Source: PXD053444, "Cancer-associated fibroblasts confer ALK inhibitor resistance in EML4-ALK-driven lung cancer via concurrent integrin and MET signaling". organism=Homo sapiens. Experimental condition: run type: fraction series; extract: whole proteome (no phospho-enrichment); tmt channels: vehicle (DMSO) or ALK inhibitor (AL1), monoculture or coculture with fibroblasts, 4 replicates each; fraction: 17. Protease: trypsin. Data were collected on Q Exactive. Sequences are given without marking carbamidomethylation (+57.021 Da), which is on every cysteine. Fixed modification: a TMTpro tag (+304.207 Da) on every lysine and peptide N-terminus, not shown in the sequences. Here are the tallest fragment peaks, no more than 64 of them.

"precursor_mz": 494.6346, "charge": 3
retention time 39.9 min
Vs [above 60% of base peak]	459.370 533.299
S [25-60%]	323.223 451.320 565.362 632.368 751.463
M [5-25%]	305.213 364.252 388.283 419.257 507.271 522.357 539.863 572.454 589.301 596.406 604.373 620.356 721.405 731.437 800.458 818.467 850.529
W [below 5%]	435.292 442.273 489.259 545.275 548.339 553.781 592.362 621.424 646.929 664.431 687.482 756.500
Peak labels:
b2: 533.299
y2: 565.362
b3: 632.368
y4: 751.463
y1: 451.320
b5-H2O: 800.458
intact tag: 305.213
b4: 731.437
a3: 604.373
b1: 419.257
b5: 818.467
y5: 850.529
y2-NH3: 548.339
y3: 664.431
Best candidate: NNVVSVNK
Match probability: 0.99
Precursor error: -2.6 ppm; Protein match: Transforming growth factor-beta-induced protein ig-h3 (TGFBI, Q15582); Protein positions: 603-610; Observed mass: 1480.882 Da